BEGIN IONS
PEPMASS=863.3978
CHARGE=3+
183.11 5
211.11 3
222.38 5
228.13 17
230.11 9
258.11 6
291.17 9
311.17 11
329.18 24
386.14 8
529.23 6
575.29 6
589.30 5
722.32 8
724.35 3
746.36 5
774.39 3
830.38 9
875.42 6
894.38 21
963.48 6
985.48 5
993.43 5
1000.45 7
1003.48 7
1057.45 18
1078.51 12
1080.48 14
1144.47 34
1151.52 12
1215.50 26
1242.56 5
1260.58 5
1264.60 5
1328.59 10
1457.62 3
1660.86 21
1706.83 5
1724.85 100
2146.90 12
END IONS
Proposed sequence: LNTLM[+15.9949]GQTQQELASYGDM[+15.9949]HFSGK - very high, 99%
Chemical formula: C109H170N30O39S2
Precursor error: +1.3 ppm
Share of listed intensity explained: 57%
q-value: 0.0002
Precursor neutral mass: 2587.172 Da
Stretches of unproven order: L1-N2, G6-Q7, G16-D17, H19-F20, S21-K23
Peak assignments: 211.11: b2-NH3+, 228.13: b2+, 230.11: internal-QT, 258.11: internal-QE, 291.17: y3+, 311.17: b3-H2O+, 329.18: b3+, 529.23: y9++, 575.29: y5+, 589.30: b5+, 722.32: y6+, 774.39: b7+, 830.38: y8-CH4SO+, 875.42: b8+, 894.38: y8+, 985.48: b9-H2O+, 1000.45: y18++, 1003.48: b9+, 1057.45: y9+, 1144.47: y10+, 1215.50: y11+, 1242.56: b11-H2O+, 1260.58: b11+, 1328.59: y12+, 1457.62: y13+, 2146.90: y19+

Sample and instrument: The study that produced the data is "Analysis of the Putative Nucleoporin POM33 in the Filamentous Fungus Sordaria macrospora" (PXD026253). Material from Sordaria macrospora was analysed. The study asks which proteins interact with the putative nucleoporin POM33 in Sordaria macrospora, and whether it anchors the STRIPAK complex. TagRFP-T pulldowns from a POM33-TagRFP-T complemented deletion strain were compared with a free TagRFP-T control strain, with three biological replicates in two independent experiments, followed by label-free quantification. Sample conditions: material: mycelium; medium: biomalt maize medium (BMM), liquid; time: 3 days growth; extract: anti-TagRFP-T pulldown, in-gel tryptic digest. Proteolysis was carried out with trypsin. The instrument in this experiment was Q Exactive HF. Fragment peaks have been charge-reduced to 1+ wherever their charge could be determined.